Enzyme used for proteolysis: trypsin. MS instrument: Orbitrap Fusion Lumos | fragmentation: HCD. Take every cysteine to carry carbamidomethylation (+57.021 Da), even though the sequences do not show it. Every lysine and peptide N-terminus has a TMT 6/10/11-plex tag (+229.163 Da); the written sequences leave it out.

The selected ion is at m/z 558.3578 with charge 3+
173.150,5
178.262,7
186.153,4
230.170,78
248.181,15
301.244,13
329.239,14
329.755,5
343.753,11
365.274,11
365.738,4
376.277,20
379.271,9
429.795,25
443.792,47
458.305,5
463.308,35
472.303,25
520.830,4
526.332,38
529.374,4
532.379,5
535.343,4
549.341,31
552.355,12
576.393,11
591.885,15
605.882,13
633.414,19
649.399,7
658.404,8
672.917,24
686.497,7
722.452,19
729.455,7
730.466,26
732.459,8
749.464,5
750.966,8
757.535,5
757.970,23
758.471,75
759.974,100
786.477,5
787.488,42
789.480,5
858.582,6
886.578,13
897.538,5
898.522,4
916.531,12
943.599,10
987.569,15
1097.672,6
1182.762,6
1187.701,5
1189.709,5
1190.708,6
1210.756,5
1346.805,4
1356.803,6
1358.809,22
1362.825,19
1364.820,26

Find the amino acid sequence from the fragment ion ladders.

Charge 3+ and m/z 558.3578 put the neutral mass of the precursor at 1672.052 Da.

With water plus a proton (19.018) as the starting point, the y ladder from the C-terminus reads:
y1 376.277: +357.259 = K(+229.16)
y2 463.308: +87.031 = S
y3 576.393: +113.085 = L/I
y4 633.414: +57.021 = G
y5 730.466: +97.052 = P
y6 787.488: +57.022 = G
y7 916.531: +129.043 = E
y8 987.569: +71.038 = A
Difference between MH+ and the last y ion: 685.49 = possibly K(+229.16) + V, after taking off the terminal +229.16 (order not shown)

The b ions, taken from the N-terminus, build up from a proton (1.007):
b1 329.239: +328.232 = V with the terminal +229.16
b2 686.497: +357.258 = K(+229.16)
b3 757.535: +71.038 = A
b4 886.578: +129.043 = E
b5 943.599: +57.021 = G
b7 1097.672: +154.073 = possibly G + P (order not shown)
b8 1210.756: +113.084 = L/I
How far from the last b ion to MH+ minus water? 444.29 = possibly K(+229.16) + S (order not shown)

The matched sequence, VKAEGPGLSK, has a theoretical mass of 1672.049 Da. Telling L from I takes more than these masses.

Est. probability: 99%
Fragment assignments:
- cleaved tag, 230.17
- b4²⁺, 443.79
- y6, 787.49
- y2, 463.31
- b7²⁺, 549.34
- y5, 730.47
- b5²⁺, 472.30
- y9²⁺, 672.92
- y1, 376.28
- y4, 633.41
- y8, 987.57
- b1, 329.24
- b4, 886.58
- b8²⁺, 605.88
- a1, 301.24
- y7, 916.53
- prec-H2O³⁺, 552.36
- b2²⁺, 343.75
- y3, 576.39
- b5, 943.60
- b3²⁺, 379.27
- b2, 686.50
- b9²⁺, 649.40
- b7, 1097.67
- a8, 1182.76
- a4, 858.58
- b3, 757.54
- b8, 1210.76
- b6²⁺, 520.83
- y5²⁺, 365.74
- y7-H2O, 898.52